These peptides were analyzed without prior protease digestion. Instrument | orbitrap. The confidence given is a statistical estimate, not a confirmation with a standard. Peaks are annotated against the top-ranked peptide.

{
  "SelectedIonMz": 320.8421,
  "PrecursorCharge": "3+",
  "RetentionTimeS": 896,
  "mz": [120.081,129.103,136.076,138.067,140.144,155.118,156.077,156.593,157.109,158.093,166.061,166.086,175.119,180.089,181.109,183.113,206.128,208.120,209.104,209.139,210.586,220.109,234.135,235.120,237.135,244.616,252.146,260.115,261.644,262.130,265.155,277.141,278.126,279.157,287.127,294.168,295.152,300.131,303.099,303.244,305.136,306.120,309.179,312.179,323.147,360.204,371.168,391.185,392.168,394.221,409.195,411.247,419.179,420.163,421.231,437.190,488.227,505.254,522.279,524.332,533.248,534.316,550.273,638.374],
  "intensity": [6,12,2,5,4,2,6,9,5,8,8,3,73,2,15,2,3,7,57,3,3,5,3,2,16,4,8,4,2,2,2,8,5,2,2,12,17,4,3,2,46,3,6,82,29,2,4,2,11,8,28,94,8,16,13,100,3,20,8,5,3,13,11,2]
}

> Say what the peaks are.
y_1+ (175.119), y_2+ (312.179), y_2++ (156.593), y_3+ (411.247), y_3++ (206.128), y_4+ (524.332), y_5+ (638.374), b_2+ (209.104), b_3+ (323.147), b_4+ (437.190), b_5+ (550.273), y_1-H2O+ (157.109), y_1-NH3+ (158.093), y_2-H2O+ (294.168), y_3-NH3+ (394.221), b_3-H2O+ (305.136), b_3-NH3+ (306.120), b_4-H2O+ (419.179), b_4-NH3+ (420.163), b_4-NH3++ (210.586), b_5-NH3+ (533.248), a_2+ (181.109), a_3+ (295.152), a_4+ (409.195), a_5+ (522.279), internal VH-CO (209.139), internal VH (237.135), internal ANN (300.131)

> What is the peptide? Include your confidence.
* HANNIVHR, probability 0.99

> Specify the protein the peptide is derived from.
Phosphorylase b kinase gamma catalytic chain, liver/testis isoform (PHKG2, P15735), residues 145 to 152; number of other genes with the same peptide: 1.